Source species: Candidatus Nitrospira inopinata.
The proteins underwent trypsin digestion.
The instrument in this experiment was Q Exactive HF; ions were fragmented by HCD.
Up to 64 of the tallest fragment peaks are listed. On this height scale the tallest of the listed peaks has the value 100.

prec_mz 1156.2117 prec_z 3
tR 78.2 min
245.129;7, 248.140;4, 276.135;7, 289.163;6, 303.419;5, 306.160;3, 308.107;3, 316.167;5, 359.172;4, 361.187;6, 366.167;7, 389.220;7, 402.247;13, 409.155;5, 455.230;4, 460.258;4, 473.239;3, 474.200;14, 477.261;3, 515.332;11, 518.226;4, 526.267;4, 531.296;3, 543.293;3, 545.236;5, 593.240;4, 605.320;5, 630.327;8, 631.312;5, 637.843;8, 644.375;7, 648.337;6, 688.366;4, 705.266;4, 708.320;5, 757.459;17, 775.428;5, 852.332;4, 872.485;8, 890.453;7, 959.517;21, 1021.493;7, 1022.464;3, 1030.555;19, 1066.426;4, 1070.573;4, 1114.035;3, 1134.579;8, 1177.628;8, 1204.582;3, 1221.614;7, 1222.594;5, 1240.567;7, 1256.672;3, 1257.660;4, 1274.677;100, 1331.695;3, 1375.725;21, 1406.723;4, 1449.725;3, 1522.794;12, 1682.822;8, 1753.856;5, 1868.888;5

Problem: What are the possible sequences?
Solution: QFITASPTSC[Carbamidomethyl]FPNFDAC[Carbamidomethyl]FTPFASDLEILNR, 99%

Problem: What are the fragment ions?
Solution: 1274.68 -> y11+; 1375.73 -> y12+; 959.52 -> y8+; 1030.56 -> y9+; 757.46 -> y6+; 474.20 -> int(PNFD); 402.25 -> y3+; 1522.79 -> y13+; 515.33 -> y4+; 637.84 -> y11++; 1682.82 -> y14+; 872.49 -> y7+; 1177.63 -> y10+; 630.33 -> b6-H2O+; 389.22 -> b3+; 276.14 -> b2+; 245.13 -> int(FP); 644.38 -> y5+; 1240.57 -> b11+; 289.16 -> y2+; 648.34 -> b6+; 545.24 -> int(PNFDA); 1753.86 -> y15+; 631.31 -> b6-NH3+; 316.17 -> int(PFA); 1868.89 -> y16+; 409.16 -> int(C[Carbamidomethyl]FT); 688.37 -> y12++; 1257.66 -> y11-NH3+; 359.17 -> int(FPN); 705.27 -> int(PNFDAC[Carbamidomethyl]); 593.24 -> int(PTSC[Carbamidomethyl]F); 518.23 -> int(PFASD); 248.14 -> a2+; 473.24 -> b4-NH3+; 543.29 -> b5-H2O+; 308.11 -> int(C[Carbamidomethyl]F); 1114.04 -> y19++; 1256.67 -> y11-H2O+

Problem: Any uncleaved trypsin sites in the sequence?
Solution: Zero missed sites.

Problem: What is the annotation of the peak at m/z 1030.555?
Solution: The peak at m/z 1030.555 is assigned to y9+, which represents the last 9 residues (ASDLEILNR), charge 1+.

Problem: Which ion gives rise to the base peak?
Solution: It is y11+ at m/z 1274.677: the last 11 residues (PFASDLEILNR), charge 1+.